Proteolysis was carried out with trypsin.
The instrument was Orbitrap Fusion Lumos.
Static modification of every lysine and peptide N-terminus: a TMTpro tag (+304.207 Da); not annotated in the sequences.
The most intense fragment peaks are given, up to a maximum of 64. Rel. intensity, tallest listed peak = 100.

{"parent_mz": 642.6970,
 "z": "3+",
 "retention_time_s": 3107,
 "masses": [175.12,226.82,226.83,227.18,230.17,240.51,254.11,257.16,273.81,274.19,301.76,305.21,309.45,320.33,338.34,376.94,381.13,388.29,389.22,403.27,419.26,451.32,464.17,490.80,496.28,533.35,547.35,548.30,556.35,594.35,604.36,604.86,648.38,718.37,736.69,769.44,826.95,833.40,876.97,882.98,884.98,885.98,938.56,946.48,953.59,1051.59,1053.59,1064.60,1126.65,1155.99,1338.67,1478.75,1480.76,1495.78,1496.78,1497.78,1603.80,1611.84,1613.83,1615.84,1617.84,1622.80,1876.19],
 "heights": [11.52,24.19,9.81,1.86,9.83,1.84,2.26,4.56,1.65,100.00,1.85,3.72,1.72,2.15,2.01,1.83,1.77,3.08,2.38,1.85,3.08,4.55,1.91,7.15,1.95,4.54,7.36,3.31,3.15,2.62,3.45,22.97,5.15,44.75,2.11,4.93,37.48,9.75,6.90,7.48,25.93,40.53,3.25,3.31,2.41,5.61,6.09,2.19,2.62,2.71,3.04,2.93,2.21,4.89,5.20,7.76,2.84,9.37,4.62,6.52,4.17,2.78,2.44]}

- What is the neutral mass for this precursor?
  1925.069 Da; that is (m/z − 1.00728) times 3.

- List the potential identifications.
  NEKLN(deam)SLEDVR
Assignment confidence: 99%
Other candidates: nothing close

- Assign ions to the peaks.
  y(1) (175.12); y(2)-NH3 (257.16); y(2) (274.19); cleaved tag (305.21); y(3) (389.22); b(1) (419.26); b(3)(2+) (490.80); b(4)(2+) (547.35); b(2) (548.30); b(5)(2+) (604.86); b(6)(2+) (648.38); y(6) (718.37); b(8)(2+) (769.44); b(9)(2+) (826.95); y(7) (833.40); y(8) (946.48)

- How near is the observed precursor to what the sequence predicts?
  Theoretical m/z = 642.6978, thus error = -1.2 ppm.

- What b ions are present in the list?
  b1, b2, b3, b4, b5, b6, b8 and b9.

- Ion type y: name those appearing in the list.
  y1, y2, y3, y6, y7 and y8.

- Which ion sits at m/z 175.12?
  You are looking at y(1) at m/z 175.12, which corresponds to the last residue (R), charge 1+.